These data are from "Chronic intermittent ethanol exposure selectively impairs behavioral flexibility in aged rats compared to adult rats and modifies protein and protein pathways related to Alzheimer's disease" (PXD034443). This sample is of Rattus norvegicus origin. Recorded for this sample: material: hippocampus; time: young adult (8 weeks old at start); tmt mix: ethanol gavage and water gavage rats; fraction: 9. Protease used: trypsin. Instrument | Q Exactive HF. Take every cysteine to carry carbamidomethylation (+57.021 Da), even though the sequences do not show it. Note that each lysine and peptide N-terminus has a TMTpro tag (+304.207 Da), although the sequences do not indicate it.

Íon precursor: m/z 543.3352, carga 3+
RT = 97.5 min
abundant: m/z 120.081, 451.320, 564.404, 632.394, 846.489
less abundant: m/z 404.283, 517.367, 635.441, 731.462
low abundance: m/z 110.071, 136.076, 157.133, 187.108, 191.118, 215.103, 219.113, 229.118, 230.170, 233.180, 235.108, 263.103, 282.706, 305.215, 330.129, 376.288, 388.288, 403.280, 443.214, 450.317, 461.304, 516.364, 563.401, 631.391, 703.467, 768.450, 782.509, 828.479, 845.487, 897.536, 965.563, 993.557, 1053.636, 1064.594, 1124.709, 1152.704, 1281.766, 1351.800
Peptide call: VLDVDFAIK
Est. probability: 99%
Other candidates: n/a
Modified residues: only the fixed ones
Calculated mass: 1626.9842 Da
Precursor error: -0.3 ppm
Cleavages seen: 8 of 8
Interpreted peaks: imm F = 120.08, int(DV-CO) = 187.11, int(FA-CO) = 191.12, int(DV) = 215.10, int(FA) = 219.11, int(LD) = 229.12, int(DF-CO) = 235.11, int(DF) = 263.10, y_2 2+ = 282.71, cleaved tag = 305.22, int(DVD) = 330.13, a_1 = 376.29, b_1 = 404.28, int(LDVD) = 443.21, y_1 = 451.32, b_2 = 517.37, y_2 = 564.40, b_3 = 632.39, y_3 = 635.44, a_4 = 703.47, b_4 = 731.46, y_4 = 782.51, b_5-H2O = 828.48, b_5 = 846.49, y_5 = 897.54, a_6 = 965.56, b_6 = 993.56, b_7 = 1064.59